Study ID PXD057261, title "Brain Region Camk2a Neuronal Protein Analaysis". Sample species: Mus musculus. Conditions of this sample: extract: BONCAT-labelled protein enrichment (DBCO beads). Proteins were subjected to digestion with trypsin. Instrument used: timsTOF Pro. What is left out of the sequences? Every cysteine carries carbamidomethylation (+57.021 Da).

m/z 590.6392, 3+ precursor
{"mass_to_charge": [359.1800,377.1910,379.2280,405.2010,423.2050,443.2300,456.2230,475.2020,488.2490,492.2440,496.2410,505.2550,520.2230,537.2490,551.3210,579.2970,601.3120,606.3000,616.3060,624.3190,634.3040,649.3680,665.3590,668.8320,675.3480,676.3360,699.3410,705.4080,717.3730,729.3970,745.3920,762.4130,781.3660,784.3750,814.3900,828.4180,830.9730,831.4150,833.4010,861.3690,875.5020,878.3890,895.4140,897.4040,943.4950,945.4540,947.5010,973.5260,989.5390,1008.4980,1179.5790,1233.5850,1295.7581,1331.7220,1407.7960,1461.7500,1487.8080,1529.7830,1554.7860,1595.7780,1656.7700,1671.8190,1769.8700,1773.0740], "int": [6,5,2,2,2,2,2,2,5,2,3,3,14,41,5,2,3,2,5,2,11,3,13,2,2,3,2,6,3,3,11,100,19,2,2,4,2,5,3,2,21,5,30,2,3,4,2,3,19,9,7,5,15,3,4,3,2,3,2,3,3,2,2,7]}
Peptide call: KFM(+15.99)NPFNLPNLYQK [0.99]
Mods: oxidation on M3
Calculated monoisotopic mass: 1768.8971 Da
Mass error: -0.7 ppm
Explained intensity: 69%
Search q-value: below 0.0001
Source protein: Stress-induced-phosphoprotein 1 (Stip1, Q60864)
Order taken from the database: K1-M3, L11-K14
Peak assignments: 405.2010 (b3-H2O), 423.2050 (b3), 488.2490 (internal-PNLY), 496.2410 (b8-NH3²⁺), 520.2230 (b4-NH3), 537.2490 (b4), 551.3210 (y4), 616.3060 (internal-PNLYQ), 634.3040 (b5), 665.3590 (y5), 717.3730 (b6-CH4SO), 745.3920 (y6-NH3), 762.4130 (y6), 781.3660 (b6), 831.4150 (b7-CH4SO), 875.5020 (y7), 878.3890 (b7-NH3), 895.4140 (b7), 989.5390 (y8), 1008.4980 (b8)